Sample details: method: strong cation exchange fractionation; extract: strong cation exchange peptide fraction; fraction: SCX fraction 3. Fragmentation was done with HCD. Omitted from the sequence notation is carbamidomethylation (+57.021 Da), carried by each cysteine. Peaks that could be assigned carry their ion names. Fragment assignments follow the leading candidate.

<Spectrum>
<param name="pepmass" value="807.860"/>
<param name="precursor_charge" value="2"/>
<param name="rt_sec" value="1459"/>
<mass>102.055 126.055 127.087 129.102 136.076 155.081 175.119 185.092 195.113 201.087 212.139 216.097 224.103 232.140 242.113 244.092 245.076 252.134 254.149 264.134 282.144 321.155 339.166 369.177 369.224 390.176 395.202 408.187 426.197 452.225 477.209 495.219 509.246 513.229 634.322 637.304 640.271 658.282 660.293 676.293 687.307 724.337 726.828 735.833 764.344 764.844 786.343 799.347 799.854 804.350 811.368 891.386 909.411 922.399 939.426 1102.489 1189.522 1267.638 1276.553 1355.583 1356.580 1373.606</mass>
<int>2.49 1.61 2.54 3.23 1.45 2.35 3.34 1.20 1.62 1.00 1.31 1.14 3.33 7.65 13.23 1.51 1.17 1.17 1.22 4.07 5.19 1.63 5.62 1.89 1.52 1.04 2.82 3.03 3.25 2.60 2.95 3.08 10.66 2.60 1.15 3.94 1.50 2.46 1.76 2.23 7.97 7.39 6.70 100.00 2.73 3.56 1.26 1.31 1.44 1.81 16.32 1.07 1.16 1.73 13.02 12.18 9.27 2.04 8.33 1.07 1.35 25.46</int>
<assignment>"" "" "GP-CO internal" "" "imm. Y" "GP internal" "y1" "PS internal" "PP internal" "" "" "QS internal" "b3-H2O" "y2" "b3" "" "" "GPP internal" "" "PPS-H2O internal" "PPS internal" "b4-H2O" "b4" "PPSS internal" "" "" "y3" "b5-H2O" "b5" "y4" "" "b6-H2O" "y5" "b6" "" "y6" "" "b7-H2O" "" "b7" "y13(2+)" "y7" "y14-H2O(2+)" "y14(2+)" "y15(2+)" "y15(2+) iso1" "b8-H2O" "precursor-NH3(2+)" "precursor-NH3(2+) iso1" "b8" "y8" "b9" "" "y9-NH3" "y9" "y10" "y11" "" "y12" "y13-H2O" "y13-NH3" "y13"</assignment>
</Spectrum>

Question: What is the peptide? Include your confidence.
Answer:
  SGPPSSYQSSQGGYGR 99%